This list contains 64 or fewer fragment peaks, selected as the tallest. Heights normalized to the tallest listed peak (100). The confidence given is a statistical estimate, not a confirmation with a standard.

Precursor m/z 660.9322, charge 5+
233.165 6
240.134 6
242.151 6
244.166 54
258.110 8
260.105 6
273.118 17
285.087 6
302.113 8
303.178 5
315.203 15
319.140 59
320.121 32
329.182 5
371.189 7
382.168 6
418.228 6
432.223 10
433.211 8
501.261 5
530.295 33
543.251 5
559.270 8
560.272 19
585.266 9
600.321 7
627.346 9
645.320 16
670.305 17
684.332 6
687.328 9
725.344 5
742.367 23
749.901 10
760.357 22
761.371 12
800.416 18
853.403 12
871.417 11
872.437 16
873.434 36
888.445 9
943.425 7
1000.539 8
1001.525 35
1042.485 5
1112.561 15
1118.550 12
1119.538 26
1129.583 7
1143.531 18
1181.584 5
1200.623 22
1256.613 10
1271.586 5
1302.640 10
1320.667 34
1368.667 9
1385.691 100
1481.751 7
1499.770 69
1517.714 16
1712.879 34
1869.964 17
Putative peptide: NGFIQSLKDDPSQSANVLGEAQKLN(deam)DSQAPK - 0.98
PTMs: deamidation on N25; Formula: C140H226N40O52; Explained intensity: 52%; Protein: Immunoglobulin G-binding protein A (spa, P38507); Residues the ladder does not order: N1-F3, Q5-D10, P11-S12, Q13-S14, N16-V17, L18-E20, S27-Q28, P30-K31
Labelled peaks:
242.15: int. IQ
244.17: y2+
258.11: int. GEA
273.12: int. SAN
302.11: b3-NH3+
315.20: y3+
319.14: b3+
329.18: int. IQS
432.22: b4+
501.26: y9++
530.30: y5+
543.25: b5-NH3+
585.27: int. PSQSAN
645.32: y6+
760.36: y7+
873.43: y8+
1001.53: y9+
1112.56: y10-NH3+
1118.55: b10+
1129.58: y10+
1200.62: y11+
1302.64: b12+
1368.67: y13-H2O+
1481.75: y14-H2O+
1499.77: y14+
1517.71: b14+
1712.88: y16+

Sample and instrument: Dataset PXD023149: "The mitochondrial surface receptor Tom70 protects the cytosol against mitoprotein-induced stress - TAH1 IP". Species of origin: Saccharomyces cerevisiae. Sample details: material: cell lysate; extract: GFP-Trap immunoprecipitate. The enzyme used for digestion was trypsin. Data were collected on Q Exactive HF. Charge deconvolution was applied to those fragments whose charge was readable.